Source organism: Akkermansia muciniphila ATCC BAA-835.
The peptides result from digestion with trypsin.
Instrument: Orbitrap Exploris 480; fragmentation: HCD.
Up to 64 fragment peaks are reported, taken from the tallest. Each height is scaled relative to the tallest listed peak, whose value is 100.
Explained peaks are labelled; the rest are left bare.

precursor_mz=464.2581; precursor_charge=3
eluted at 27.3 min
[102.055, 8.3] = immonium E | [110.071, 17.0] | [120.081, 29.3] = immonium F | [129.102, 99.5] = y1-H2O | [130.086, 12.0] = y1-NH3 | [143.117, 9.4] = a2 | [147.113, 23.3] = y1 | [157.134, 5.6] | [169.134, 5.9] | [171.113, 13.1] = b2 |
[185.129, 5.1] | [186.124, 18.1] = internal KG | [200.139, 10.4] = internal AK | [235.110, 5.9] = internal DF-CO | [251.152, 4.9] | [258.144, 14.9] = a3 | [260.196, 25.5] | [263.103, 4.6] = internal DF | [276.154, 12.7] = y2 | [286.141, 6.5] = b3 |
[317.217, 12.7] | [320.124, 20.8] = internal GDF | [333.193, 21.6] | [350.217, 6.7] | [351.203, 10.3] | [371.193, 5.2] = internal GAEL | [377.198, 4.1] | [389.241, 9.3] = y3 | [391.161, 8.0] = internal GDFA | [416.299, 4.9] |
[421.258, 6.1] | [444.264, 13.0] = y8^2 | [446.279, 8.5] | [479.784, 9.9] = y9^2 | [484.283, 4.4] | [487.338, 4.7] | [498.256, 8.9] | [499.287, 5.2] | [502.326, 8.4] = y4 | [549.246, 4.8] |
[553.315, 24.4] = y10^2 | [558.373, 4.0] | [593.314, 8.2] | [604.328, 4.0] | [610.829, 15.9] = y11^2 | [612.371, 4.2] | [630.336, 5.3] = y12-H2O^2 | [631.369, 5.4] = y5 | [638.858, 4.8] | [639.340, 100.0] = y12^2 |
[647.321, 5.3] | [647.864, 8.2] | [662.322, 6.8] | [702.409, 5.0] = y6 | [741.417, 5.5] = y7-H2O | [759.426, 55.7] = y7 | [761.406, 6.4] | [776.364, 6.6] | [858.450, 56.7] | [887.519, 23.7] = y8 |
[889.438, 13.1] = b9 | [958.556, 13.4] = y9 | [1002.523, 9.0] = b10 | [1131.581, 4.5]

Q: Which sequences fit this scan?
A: LGDFAKGAELLEK (very high)

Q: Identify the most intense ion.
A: At m/z 639.340: y12^2, corresponding to the last 12 residues (GDFAKGAELLEK), charge 2+.